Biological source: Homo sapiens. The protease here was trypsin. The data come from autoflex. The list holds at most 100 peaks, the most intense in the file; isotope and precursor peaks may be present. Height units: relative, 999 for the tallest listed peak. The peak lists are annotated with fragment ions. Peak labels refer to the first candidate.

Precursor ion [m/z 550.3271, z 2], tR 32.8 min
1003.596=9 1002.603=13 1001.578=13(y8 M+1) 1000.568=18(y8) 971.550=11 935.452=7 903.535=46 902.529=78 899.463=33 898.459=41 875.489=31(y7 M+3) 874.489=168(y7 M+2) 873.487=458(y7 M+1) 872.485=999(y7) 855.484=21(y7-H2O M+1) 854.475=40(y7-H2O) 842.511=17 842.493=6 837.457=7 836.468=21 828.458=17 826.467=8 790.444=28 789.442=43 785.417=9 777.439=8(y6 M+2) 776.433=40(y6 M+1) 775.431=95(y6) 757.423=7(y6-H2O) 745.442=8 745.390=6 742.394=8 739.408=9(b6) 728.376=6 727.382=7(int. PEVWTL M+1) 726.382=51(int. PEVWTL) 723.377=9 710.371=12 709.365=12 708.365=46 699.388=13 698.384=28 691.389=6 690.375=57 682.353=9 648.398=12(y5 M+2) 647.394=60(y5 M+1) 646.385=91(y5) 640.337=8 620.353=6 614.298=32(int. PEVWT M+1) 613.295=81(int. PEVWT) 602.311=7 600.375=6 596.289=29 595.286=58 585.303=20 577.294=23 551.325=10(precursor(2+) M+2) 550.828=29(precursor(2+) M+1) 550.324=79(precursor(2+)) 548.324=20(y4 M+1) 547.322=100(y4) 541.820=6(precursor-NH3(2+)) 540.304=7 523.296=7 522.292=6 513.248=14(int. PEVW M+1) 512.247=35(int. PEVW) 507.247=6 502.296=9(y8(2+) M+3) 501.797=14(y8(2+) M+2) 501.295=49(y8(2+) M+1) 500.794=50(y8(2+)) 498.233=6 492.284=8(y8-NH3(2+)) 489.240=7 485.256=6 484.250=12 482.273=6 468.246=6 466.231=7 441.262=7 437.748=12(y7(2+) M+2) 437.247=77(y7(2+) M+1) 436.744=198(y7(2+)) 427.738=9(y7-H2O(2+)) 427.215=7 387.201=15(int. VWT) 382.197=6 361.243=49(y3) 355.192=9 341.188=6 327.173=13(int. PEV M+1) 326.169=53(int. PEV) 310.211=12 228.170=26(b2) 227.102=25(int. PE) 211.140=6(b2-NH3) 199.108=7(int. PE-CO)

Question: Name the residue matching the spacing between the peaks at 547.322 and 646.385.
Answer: Delta = 99.063; match: valine (V) (residue mass 99.068).

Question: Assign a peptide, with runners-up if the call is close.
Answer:
* VKPEVWTLK	99%

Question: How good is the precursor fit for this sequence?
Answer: theoretical_mz=550.3291; error=-3.7 ppm.

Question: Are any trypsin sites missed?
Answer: It has none.

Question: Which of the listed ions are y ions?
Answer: y3, y4, y5, y6, y7 and y8.

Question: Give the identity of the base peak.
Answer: m/z 872.485 represents y7, namely the last 7 residues (PEVWTLK), charge 1+.